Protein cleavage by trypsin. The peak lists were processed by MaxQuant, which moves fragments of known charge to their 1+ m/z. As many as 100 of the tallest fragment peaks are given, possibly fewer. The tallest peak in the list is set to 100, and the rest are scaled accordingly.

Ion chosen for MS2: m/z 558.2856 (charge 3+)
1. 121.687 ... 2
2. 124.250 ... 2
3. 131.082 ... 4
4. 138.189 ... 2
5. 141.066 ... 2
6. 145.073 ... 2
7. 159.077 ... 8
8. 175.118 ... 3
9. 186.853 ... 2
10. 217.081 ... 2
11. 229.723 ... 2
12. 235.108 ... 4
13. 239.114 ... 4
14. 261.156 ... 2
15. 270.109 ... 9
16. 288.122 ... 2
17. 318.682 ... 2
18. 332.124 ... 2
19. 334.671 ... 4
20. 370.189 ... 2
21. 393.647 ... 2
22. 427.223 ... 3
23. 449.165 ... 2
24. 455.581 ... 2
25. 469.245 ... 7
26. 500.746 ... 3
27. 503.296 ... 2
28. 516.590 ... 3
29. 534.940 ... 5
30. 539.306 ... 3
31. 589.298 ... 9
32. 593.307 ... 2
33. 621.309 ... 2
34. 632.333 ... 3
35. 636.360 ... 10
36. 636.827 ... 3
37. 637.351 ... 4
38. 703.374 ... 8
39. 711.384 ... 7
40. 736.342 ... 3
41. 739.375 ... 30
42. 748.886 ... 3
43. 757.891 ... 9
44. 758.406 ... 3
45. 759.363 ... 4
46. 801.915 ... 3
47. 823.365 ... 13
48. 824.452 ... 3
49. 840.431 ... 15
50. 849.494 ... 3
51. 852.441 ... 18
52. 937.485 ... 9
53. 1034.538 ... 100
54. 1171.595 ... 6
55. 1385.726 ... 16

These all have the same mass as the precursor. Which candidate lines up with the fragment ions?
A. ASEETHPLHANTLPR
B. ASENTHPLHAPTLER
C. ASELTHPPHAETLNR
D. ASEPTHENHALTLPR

Option C. Ion matches (b and y): 5 for A, 5 for B, 14 for C and 5 for D.

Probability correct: 0.99
Annotation: 131.08 a2, 141.07 b2-H2O, 159.08 b2, 175.12 y1, 217.08 int(SE), 239.11 int(TH), 270.11 b3-H2O, 288.12 b3, 469.25 y8 2+, 503.30 y4, 632.33 y5, 636.83 y11 2+, 703.37 y6, 748.89 y13-H2O 2+, 757.89 y13 2+, 840.43 y7, 937.49 y8, 1034.54 y9, 1171.60 y10, 1385.73 y12